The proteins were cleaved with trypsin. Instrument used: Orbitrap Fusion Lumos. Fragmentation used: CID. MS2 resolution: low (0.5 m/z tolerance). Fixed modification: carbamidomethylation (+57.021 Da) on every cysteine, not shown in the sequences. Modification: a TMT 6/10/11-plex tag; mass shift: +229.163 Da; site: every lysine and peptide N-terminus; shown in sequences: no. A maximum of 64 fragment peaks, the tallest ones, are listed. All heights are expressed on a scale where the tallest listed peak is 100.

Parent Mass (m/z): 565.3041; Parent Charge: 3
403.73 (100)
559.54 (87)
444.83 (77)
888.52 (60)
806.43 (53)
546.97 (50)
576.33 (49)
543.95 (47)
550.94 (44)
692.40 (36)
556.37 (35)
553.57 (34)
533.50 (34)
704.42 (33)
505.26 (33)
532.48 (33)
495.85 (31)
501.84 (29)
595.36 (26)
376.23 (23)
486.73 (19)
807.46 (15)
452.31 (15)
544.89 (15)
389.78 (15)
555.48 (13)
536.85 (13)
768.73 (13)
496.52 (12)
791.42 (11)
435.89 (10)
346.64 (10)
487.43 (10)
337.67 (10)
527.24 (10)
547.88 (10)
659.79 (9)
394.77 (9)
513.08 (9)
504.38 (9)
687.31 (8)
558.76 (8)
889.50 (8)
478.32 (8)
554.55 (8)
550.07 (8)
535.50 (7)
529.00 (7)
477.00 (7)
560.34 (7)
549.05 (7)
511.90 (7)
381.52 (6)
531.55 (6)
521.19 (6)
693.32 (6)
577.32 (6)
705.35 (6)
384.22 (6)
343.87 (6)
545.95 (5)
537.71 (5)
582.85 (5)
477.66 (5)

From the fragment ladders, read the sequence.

The neutral mass is 1692.890 Da for the 3+ precursor at m/z 565.3041.

y ladder (C-terminus first), start = water + proton (19.018):
y1 376.23: +357.21 = K(+229.16)
y2 505.26: +129.03 = E
y3 576.33: +71.07 = A
y4 704.42: +128.09 = Q
y5 791.42: +87.00 = S
y6 888.52: +97.10 = P
The whole peptide (MH+) lies 805.38 above the last y ion, matching a stretch of undetermined residues

b series | from N-terminus | start H+ (1.007):
b 692.40: +691.39 = a stretch of undetermined residues
b 806.43: +114.03 = N

What the steps support is [691.39 Da]NPSQAEK; they leave the rest open.

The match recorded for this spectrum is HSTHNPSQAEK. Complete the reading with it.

[TMT6plex]-HSTH accounts for the 691.39 gap (calc. 691.360).
Peptide mass: 1692.895 Da (calculated).

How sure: firm
Peak identities: 346.64: b4++, 376.23: y1, 394.77: b5-H2O++, 403.73: b5++, 435.89: y6-H2O++, 444.83: y6++, 452.31: b6++, 486.73: b7-H2O++, 495.85: b7++, 501.84: y7++, 505.26: y2, 527.24: a3, 576.33: y3, 577.32: y3 isotope, 595.36: b9++, 659.79: b10++, 692.40: b4, 693.32: b4 isotope, 704.42: y4, 705.35: y4 isotope, 791.42: y5, 806.43: b5, 807.46: b5 isotope, 888.52: y6, 889.50: y6 isotope